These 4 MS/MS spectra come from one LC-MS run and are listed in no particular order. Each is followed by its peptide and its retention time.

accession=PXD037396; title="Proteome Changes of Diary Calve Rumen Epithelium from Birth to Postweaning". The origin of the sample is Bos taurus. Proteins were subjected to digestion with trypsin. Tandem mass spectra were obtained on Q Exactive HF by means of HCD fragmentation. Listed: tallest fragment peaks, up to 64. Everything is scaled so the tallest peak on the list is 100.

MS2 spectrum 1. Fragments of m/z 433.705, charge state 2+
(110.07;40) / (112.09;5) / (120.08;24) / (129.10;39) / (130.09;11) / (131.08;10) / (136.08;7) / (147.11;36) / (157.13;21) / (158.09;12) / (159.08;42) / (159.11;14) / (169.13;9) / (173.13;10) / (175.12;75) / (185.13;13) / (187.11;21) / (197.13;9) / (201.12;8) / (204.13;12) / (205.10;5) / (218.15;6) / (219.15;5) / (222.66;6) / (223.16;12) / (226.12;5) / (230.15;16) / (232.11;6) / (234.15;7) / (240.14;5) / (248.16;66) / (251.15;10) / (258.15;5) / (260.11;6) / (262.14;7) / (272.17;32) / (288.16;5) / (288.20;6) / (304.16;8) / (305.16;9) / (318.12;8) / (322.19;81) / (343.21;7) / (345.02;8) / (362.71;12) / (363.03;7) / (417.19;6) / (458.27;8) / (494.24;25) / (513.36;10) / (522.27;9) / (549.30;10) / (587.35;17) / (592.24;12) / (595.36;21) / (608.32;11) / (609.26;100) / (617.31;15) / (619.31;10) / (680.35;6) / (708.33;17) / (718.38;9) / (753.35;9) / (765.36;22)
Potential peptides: {"TGVN(+0.98)GDFR": "99%"}
Ion assignments: 175.12: y1; 322.19: y2; 494.24: y4; 609.26: y5; 708.33: y6; 765.36: y7; 159.08: b2; 258.15: b3; 158.09: y1-NH3; 305.16: y2-NH3; 592.24: y5-NH3; 240.14: b3-H2O; 131.08: a2; 230.15: a3; 112.09: imm R-NH3; 120.08: imm F
RT (min): 14.5

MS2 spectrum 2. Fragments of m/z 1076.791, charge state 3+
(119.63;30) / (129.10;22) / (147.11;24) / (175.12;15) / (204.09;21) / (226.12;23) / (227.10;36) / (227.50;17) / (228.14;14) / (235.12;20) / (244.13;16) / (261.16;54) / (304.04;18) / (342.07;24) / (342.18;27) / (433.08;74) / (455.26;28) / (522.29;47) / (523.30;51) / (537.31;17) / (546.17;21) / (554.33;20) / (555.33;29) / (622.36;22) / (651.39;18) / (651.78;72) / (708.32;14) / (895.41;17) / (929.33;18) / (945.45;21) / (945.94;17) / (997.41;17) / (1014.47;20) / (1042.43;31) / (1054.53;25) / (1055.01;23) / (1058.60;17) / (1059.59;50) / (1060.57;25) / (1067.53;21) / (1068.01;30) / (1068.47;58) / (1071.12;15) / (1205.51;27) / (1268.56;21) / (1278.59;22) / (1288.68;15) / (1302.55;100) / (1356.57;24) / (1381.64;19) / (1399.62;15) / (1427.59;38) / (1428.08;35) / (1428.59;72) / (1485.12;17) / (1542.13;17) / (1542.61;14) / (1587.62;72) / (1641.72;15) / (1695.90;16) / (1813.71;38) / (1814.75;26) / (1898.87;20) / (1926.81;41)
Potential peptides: {"C(+39.99)C(+57.02)ELPALRDEEAC(+57.02)PELPHAC(+57.02)SC(+57.02)SEINK": "90%"}
Ion assignments: 147.11: y1; 261.16: y2; 997.41: y8; 1205.51: y10; 1302.55: y11; 651.78: y11²⁺; 708.32: y12²⁺; 1641.72: y14; 304.04: b2; 433.08: b3; 546.17: b4; 1356.57: b11; 1427.59: b12; 1587.62: b13; 1813.71: b15; 1926.81: b16; 1428.08: b24²⁺; 129.10: y1-H2O; 244.13: y2-NH3; 1071.12: precursor-NH3³⁺; 1428.59: b24²⁺ isotope
RT (min): 42.0

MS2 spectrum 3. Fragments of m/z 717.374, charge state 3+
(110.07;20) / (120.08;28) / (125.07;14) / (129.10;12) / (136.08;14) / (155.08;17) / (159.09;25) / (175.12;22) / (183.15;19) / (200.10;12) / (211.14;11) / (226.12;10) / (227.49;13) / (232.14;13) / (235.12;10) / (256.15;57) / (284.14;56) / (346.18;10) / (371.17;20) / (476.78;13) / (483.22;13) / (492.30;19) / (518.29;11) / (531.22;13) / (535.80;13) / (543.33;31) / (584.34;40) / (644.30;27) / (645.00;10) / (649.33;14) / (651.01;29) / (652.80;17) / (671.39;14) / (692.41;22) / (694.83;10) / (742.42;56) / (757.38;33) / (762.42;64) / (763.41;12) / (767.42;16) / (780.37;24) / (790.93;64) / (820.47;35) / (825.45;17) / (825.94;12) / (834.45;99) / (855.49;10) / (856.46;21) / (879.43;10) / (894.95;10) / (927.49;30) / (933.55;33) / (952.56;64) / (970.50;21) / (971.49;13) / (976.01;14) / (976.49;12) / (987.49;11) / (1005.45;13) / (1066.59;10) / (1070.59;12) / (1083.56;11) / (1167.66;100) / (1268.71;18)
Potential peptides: {"AGAPWSGPGTTPHLQSIFLGR": "99%"}
Ion assignments: 175.12: y1; 232.14: y2; 492.30: y4; 692.41: y6; 820.47: y7; 933.55: y8; 535.80: y9²⁺; 1167.66: y10; 584.34: y10²⁺; 1268.71: y11; 762.42: y14²⁺; 790.93: y15²⁺; 834.45: y16²⁺; 927.49: y17²⁺; 976.01: y18²⁺; 651.01: y18³⁺; 200.10: b3; 825.45: y16-H2O²⁺; 825.94: y16-NH3²⁺; 894.95: b18-NH3²⁺; 155.08: int. GP; 226.12: int. GAP; 235.12: int. PH; 256.15: int. PW-CO; 284.14: int. PW; 371.17: int. PWS; 110.07: imm H; 120.08: imm F; 159.09: imm W
RT (min): 50.5

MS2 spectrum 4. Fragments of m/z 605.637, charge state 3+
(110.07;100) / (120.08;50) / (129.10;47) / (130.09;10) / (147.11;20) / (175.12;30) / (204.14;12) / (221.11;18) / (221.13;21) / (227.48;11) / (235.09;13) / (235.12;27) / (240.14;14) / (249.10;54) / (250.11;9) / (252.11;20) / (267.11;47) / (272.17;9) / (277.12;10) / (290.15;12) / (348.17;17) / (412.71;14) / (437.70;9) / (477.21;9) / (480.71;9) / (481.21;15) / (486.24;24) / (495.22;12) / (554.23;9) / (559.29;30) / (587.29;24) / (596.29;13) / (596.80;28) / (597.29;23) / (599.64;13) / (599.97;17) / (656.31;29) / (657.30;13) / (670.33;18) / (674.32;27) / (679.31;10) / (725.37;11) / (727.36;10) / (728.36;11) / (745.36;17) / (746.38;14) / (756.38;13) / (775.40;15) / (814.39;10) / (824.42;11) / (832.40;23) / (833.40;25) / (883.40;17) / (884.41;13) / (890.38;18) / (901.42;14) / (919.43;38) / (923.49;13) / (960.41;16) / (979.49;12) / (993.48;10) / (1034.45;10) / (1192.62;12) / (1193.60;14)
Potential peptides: {"EHVEKPGN(+0.98)VHQHFQK": "95%"}
Ion assignments: 147.11: y1; 824.42: y6; 412.71: y6²⁺; 923.49: y7; 596.80: y10²⁺; 725.37: y12²⁺; 267.11: b2; 495.22: b4; 129.10: y1-H2O; 130.09: y1-NH3; 670.33: y5-NH3; 249.10: b2-H2O; 348.17: b3-H2O; 477.21: b4-H2O; 599.64: precursor-H2O³⁺; 110.07: imm H; 120.08: imm F; 599.97: precursor-H2O³⁺ isotope
RT (min): 9.4